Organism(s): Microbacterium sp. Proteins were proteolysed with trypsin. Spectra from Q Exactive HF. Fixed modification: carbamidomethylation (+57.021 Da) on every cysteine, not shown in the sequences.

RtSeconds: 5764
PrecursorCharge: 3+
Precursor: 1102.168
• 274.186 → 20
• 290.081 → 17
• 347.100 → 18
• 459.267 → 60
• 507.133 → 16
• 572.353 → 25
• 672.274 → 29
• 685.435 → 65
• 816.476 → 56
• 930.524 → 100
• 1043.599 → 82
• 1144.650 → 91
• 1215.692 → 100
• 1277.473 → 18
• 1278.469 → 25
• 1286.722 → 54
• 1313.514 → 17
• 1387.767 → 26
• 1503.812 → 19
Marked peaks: 274.186 = y2; 290.081 = CE internal; 347.100 = b3; 459.267 = y4; 507.133 = b4; 572.353 = y5; 685.435 = y6; 816.476 = y7; 930.524 = y8; 1043.599 = y9; 1144.650 = y10; 1215.692 = y11; 1277.473 = b11; 1278.469 = b11 isotope; 1286.722 = y12; 1387.767 = y13
Possible sequences: {"GCECVGYQAHDPQGNEDTAATLNMLINAVR": 0.90}
Mods: only the fixed ones | Calculated mass: 3303.4707 Da | Matched intensity: 92% | Cleavages seen: 14 of 29 | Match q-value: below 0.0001